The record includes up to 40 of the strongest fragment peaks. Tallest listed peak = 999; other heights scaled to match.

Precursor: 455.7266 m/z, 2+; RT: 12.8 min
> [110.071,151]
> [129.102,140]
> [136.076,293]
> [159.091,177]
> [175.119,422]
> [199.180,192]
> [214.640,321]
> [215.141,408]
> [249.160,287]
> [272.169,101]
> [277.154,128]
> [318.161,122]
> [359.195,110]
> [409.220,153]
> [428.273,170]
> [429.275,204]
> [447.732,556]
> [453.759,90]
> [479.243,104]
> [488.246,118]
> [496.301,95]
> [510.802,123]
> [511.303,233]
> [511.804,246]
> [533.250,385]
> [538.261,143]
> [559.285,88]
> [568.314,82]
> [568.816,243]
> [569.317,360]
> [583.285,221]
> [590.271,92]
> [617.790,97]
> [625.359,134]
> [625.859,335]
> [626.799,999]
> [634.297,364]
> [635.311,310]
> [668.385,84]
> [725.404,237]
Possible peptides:
  YLTPSC[Propionamide]R: 50%
Neutral mass: 909.439 Da
Peak labels:
> [110.071,151] "?"
> [129.102,140] "?"
> [136.076,293] "Y immonium"
> [159.091,177] "?"
> [175.119,422] "y1"
> [199.180,192] "?"
> [214.640,321] "?"
> [215.141,408] "?"
> [249.160,287] "a2"
> [272.169,101] "?"
> [277.154,128] "b2"
> [318.161,122] "?"
> [359.195,110] "?"
> [409.220,153] "?"
> [428.273,170] "?"
> [429.275,204] "?"
> [447.732,556] "?"
> [453.759,90] "?"
> [479.243,104] "?"
> [488.246,118] "?"
> [496.301,95] "?"
> [510.802,123] "?"
> [511.303,233] "?"
> [511.804,246] "?"
> [533.250,385] "y4"
> [538.261,143] "?"
> [559.285,88] "?"
> [568.314,82] "?"
> [568.816,243] "?"
> [569.317,360] "?"
> [583.285,221] "?"
> [590.271,92] "?"
> [617.790,97] "?"
> [625.359,134] "?"
> [625.859,335] "?"
> [626.799,999] "?"
> [634.297,364] "y5"
> [635.311,310] "?"
> [668.385,84] "?"
> [725.404,237] "?"

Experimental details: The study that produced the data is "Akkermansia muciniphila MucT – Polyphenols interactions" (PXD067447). The sample was sourced from Akkermansia muciniphila ATCC BAA-835. Sample details: strain: MucT (ATCC BAA-835); material: cells; medium: basal medium; treatment: vehicle control; time: 12 h. Digestion was done with trypsin. Setup: Orbitrap Exploris 480, HCD.